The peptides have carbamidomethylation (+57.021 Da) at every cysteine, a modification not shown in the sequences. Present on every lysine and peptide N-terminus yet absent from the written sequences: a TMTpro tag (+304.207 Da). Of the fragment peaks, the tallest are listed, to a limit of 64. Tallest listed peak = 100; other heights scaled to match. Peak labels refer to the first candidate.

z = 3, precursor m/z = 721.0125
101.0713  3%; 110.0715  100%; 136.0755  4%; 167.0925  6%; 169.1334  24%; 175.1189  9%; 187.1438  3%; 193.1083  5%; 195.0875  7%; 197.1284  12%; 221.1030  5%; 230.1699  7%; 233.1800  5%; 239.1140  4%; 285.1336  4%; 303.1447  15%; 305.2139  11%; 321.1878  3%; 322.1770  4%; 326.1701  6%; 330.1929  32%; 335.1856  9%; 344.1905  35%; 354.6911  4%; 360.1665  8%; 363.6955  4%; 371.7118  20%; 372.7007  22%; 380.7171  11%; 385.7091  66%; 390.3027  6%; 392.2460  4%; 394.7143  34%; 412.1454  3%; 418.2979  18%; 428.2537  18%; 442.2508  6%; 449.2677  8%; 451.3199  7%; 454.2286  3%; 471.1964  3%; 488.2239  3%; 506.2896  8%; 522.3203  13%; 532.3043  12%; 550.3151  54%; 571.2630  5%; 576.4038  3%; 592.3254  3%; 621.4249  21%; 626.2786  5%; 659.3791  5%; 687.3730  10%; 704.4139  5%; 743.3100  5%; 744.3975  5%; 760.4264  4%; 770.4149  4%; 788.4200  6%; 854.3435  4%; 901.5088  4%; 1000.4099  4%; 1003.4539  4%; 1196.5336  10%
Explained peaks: 303.1447 is y2 +HF | 360.1665 is y3 +G | 488.2239 is y4 +Q | 392.2460 is b1 +S | 449.2677 is b2 +G | 550.3151 is b3 +T | 687.3730 is b4 +H | 344.1905 is b4^2+ | 788.4200 is b5 +T | 394.7143 is b5^2+ | 901.5088 is b6 +L | 285.1336 is y2-H2O | 471.1964 is y4-NH3 | 571.2630 is y5-CH4SO | 743.3100 is y7-CH4SO | 1000.4099 is y9-CH4SO | 1196.5336 is y11-CH4SO | 532.3043 is b3-H2O | 335.1856 is b4-H2O^2+ | 770.4149 is b5-H2O | 385.7091 is b5-H2O^2+ | 442.2508 is b6-H2O^2+ | 522.3203 is a3 | 659.3791 is a4 | 760.4264 is a5 | 167.0925 is internal GH-CO | 169.1334 is internal PV-CO | 195.0875 is internal GH | 197.1284 is internal PV | 221.1030 is internal TH-H2O | 239.1140 is internal TH | 326.1701 is internal PVE | 454.2286 is internal PVEQ | 626.2786 is internal PVEQGD | 101.0713 is imm Q | 110.0715 is imm H | 305.2139 is tag ion
Candidate: SGTHTLPVEQGDM[Oxidation]QGHF
Estimated confidence: 0.99
PTMs: oxidation on M13
Monoisotopic mass: 2160.0231 Da
Cleavages seen: 9 of 16
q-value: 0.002
Source protein: Alpha-2-macroglobulin (A2M, Q7SIH1)
Location: 508-524

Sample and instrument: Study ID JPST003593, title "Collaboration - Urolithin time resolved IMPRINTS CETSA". Sample: Homo sapiens. Conditions of this sample: strain: HEK293; material: cells; fraction: 2. Enzyme used for proteolysis: trypsin. For these measurements the instrument was Q Exactive and fragmentation was done by HCD.